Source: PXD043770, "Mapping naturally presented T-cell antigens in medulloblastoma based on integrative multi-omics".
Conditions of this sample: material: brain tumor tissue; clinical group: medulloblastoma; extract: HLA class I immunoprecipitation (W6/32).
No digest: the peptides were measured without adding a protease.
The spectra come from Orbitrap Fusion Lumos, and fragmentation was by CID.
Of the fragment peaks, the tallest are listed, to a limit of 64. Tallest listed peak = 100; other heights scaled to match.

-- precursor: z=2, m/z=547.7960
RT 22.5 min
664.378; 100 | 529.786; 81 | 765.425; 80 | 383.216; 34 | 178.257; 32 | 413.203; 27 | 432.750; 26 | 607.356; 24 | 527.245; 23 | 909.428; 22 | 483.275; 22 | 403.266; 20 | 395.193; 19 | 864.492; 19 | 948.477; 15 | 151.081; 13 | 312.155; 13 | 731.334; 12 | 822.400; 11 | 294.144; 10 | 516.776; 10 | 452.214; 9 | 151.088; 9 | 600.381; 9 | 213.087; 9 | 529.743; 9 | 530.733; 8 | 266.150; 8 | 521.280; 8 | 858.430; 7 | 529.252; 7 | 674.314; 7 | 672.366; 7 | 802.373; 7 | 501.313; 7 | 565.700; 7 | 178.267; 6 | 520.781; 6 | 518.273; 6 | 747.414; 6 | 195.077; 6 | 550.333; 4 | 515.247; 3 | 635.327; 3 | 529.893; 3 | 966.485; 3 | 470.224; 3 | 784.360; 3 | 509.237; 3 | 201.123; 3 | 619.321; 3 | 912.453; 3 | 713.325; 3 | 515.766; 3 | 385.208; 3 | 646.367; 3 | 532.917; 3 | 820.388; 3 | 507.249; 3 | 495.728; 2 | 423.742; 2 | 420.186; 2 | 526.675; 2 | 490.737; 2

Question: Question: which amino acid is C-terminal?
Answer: Lysine, symbol K.

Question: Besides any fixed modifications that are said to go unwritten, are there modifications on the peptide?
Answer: Negative.

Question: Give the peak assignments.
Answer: int TV at 201.123, b2-18 at 213.087, b3-18 at 312.155, y8(2+) at 383.216, y4 at 403.266, b4-18 at 413.203, y9-18(2+) at 423.742, y9(2+) at 432.750, b5-18 at 470.224, y10(2+) at 483.275, b6-18 at 527.245, y5 at 550.333, y6 at 607.356, y7 at 664.378, b7-18 at 674.314, b8-18 at 731.334, y8-18 at 747.414, y8 at 765.425, b9-18 at 802.373, b9 at 820.388, y9 at 864.492, b10 at 948.477

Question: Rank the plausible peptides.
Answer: ETVTGGFGAKK
Match confidence: 99%

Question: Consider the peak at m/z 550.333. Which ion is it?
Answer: It is y5 at m/z 550.333: the last 5 residues (FGAKK), charge 1+.

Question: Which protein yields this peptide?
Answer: Coiled-coil domain-containing protein 86 (CCDC86, Q9H6F5), residues 203 to 213.

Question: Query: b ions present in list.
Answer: b9 and b10.